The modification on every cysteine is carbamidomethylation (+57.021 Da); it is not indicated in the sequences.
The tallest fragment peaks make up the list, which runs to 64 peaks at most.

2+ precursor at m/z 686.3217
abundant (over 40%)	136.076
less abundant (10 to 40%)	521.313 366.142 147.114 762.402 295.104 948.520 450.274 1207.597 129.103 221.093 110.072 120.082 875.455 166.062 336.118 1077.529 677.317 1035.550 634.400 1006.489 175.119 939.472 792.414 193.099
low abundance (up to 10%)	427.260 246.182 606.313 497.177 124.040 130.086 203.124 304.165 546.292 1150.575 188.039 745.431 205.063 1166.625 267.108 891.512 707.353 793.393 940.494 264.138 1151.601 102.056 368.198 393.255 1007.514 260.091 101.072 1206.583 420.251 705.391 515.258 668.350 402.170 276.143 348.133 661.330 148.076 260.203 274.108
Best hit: (+27.99)-HEAMITDLEER
Est. probability: 0.90
PTMs: formylation on the N-terminus
Calculated monoisotopic mass: 1370.6136 Da
Precursor error: +11.1 ppm
Explained intensity: 25%
Bonds covered: 7 of 10
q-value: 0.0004
From protein: Myosin-9 (MYH9, P35579)
Location: 1025-1035
Observed mass: 1370.629 Da
Fragment matches: {"b3": 366.142, "b2": 295.104, "H immonium": 110.072, "y7": 875.455, "b1": 166.062, "y9": 1077.529, "p-18^2": 677.317, "y8": 1006.489, "y1": 175.119, "b4": 497.177, "y2": 304.165, "y4": 546.292, "a2": 267.108, "E immonium": 102.056, "y10": 1206.583, "b3-18": 348.133}

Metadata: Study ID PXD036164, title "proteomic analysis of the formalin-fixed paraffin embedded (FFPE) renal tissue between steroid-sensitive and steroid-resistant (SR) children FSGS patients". Origin (species): Homo sapiens. Conditions of this sample: material: kidney biopsy, formalin-fixed paraffin-embedded; clinical group: focal segmental glomerulosclerosis (children). The proteins underwent trypsin digestion. Mass spectrometer: Q Exactive HF. Fragmentation method: HCD.